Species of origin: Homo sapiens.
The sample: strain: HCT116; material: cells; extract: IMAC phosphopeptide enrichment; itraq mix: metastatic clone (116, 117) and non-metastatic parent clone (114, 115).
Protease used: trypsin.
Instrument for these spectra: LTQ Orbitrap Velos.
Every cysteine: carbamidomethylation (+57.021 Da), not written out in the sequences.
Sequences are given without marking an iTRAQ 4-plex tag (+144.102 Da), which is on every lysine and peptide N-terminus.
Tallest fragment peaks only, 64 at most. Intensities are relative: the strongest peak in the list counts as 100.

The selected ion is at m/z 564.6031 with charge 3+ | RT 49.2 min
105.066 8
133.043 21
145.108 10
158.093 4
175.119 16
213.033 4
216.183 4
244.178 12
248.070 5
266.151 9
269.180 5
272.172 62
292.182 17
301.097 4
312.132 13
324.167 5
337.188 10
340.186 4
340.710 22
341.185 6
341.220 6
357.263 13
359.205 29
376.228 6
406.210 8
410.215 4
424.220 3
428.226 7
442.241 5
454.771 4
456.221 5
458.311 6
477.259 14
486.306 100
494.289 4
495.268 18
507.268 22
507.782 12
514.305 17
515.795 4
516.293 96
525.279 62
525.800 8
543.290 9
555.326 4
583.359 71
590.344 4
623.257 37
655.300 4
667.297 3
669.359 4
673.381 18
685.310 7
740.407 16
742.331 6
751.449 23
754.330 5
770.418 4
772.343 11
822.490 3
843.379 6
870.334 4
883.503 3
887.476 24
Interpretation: VIEPPAASCPSS[Phospho]PR
Match confidence: 65%
Could also be: VIEPPAASCPS[Phospho]SPR (prob. 35%)
Localization is not certain.
Protein's organism: Homo sapiens
Observed mass: 1690.787 Da
Peaks accounted for (first sequence):
105.066 8 none
133.043 21 imm(C(cam))
145.108 10 cleaved tag
158.093 4 y1-NH3+
175.119 16 y1+
213.033 4 none
216.183 4 a1+
244.178 12 b1+
248.070 5 int SC
266.151 9 int PPA
269.180 5 none
272.172 62 y2+
292.182 17 none
301.097 4 none
312.132 13 y5++
324.167 5 none
337.188 10 int PPAA
340.186 4 int IEP
340.710 22 none
341.185 6 none
341.220 6 none
357.263 13 b2+
359.205 29 none
376.228 6 none
406.210 8 none
410.215 4 none
424.220 3 int PPAAS
428.226 7 y4-H3PO4+
442.241 5 none
454.771 4 none
456.221 5 none
458.311 6 a3+
477.259 14 none
486.306 100 b3+
494.289 4 none
495.268 18 none
507.268 22 none
507.782 12 none
514.305 17 none
515.795 4 none
516.293 96 none
525.279 62 y5-H3PO4+
525.800 8 none
543.290 9 none
555.326 4 none
583.359 71 b4+
590.344 4 none
623.257 37 y5+
655.300 4 none
667.297 3 none
669.359 4 none
673.381 18 none
685.310 7 y6-H3PO4+
740.407 16 none
742.331 6 none
751.449 23 b6+
754.330 5 none
770.418 4 none
772.343 11 y7-H3PO4+
822.490 3 b7+
843.379 6 y8-H3PO4+
870.334 4 none
883.503 3 none
887.476 24 none